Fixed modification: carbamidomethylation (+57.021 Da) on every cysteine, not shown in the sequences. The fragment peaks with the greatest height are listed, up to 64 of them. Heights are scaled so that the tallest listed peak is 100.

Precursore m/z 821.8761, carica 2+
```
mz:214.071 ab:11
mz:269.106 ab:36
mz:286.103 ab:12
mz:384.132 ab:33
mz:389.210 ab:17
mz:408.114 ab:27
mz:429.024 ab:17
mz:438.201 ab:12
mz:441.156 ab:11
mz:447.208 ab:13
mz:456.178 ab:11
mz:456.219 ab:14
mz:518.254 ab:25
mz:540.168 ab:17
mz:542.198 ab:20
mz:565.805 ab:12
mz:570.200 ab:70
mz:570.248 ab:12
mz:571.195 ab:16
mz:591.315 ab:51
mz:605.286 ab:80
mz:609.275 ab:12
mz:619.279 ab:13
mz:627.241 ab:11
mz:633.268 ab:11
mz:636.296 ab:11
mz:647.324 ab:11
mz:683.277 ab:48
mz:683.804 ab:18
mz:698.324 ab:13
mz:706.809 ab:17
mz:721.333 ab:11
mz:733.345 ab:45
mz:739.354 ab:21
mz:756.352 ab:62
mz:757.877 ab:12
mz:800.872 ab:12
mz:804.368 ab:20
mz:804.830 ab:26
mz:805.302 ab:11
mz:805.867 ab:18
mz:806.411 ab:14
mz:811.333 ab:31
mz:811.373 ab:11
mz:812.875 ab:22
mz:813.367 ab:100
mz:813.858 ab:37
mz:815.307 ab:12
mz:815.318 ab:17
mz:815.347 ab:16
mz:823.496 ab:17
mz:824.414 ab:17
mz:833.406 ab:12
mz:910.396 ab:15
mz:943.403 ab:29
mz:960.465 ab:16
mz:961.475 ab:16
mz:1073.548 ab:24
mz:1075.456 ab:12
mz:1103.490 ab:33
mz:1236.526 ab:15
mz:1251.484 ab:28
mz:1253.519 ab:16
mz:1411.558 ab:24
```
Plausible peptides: {"MHDGEIQVQSEQNK": 0.85, "MHDGELQVQSEQNK": 0.15}
Modifications: none
Molecular formula: C66H107N21O26S
Precursor error: -2.5 ppm
Explained intensity: 47%
Bond coverage: 11 of 13
Observed mass: 1641.738 Da
Order not shown by the fragments: Q12-K14
Peak annotations, taking the likeliest candidate: y3+ = 389.21 | y4+ = 518.25 | y5+ = 605.29 | y6+ = 733.35 | y8+ = 960.47 | y9+ = 1073.55 | y13++ = 756.35 | b2+ = 269.11 | b3+ = 384.13 | b4+ = 441.16 | b5+ = 570.20 | b6+ = 683.28 | b7+ = 811.33 | b8+ = 910.40 | b11-H2O+ = 1236.53 | a5+ = 542.20 | p-H2O++ = 812.88 | p-NH3++ = 813.37 | y8+ iso1 = 961.48

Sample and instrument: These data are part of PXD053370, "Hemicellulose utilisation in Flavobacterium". Biological source: Flavobacterium sp. F52. Sample conditions: strain: DSM2064 (UW101); material: whole cells; medium: minimal A medium with xyloglucan. Protease used: trypsin. MS/MS acquired on Orbitrap Fusion.